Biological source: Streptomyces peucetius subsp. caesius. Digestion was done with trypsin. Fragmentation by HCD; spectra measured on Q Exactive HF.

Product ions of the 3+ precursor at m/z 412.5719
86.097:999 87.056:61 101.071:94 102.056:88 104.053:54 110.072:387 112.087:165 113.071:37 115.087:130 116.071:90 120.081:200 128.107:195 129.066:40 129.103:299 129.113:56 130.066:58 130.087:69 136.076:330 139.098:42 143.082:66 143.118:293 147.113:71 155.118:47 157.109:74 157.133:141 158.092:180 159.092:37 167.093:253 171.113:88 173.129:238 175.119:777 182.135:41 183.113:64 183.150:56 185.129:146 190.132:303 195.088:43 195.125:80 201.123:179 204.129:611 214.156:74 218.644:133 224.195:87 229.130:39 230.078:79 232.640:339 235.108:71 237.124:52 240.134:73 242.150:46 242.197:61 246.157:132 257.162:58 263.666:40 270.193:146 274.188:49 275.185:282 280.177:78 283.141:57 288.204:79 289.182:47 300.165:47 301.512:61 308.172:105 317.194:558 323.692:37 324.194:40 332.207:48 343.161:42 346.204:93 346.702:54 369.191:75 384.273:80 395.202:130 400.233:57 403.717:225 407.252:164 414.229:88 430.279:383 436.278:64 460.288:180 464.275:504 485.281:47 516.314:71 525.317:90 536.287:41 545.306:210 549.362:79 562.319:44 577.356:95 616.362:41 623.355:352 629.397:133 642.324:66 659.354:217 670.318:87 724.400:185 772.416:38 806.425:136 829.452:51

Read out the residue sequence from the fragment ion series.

The precursor appears at m/z 412.5719 with charge 3+; its neutral mass is 1234.694 Da.

For the y series, read from the C-terminus and start from water plus a proton (19.018):
y1 175.119: +156.101 = R
y2 246.157: +71.038 = A
y3 317.194: +71.037 = A
y4 430.279: +113.085 = L/I
y5 545.306: +115.027 = D
y6 659.354: +114.048 = N
y8 829.452: +170.098 = a gap that fits A + V, or G + L/I (order open)
Delta mass, final y ion to intact peptide (MH+): 406.25 = a stretch of undetermined residues

The b-ion series, read from the N-terminus, with a start of 1.007 (one proton):
b2 270.193: +269.186 = a gap that fits L/I + R (order open)
b3 407.252: +137.059 = H
b4 464.275: +57.023 = G
b5 577.356: +113.081 = L/I
b7 806.425: +229.069 = a gap that fits D + N (order open)

Result: [gap 269.186]HGLNDLAAR, incomplete where a mass is shown. Leu and Ile weigh the same, so both are written L.

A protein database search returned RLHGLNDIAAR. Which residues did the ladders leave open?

RL accounts for the 269.186 gap (calc. 269.185).
Calculated mass 1234.689 Da; observed 1234.694 Da.

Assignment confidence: 0.99
Assignments:
- 86.097: immonium L/I
- 175.119: y1
- 204.129: b3²⁺
- 317.194: y3
- 464.275: b4
- 110.072: immonium H
- 430.279: y4
- 232.640: b4²⁺
- 143.118: int GL-CO
- 167.093: int HG-CO
- 403.717: b7²⁺
- 659.354: y6
- 545.306: y5
- 158.092: y1-NH3
- 112.087: immonium R-NH3
- 407.252: b3
- 185.129: int IA
- 270.193: b2
- 157.133: int IA-CO
- 806.425: b7
- 246.157: y2
- 395.202: b7-NH3²⁺
- 115.087: int AA-CO
- 308.172: int LHG
- 577.356: b5
- 346.204: b6²⁺
- 171.113: int GL
- 195.125: b3-H2O²⁺
- 549.362: a5
- 230.078: int ND
- 280.177: b5-H2O²⁺
- 157.109: y1-H2O
- 642.324: y6-NH3
- 143.082: int AA
- 436.278: a4
- 87.056: immonium N
- 242.197: a2
- 129.113: a1
- 829.452: y8
- 300.165: y3-NH3
- 289.182: b5²⁺
- 195.088: int HG
- 343.161: int LND
- 229.130: y2-NH3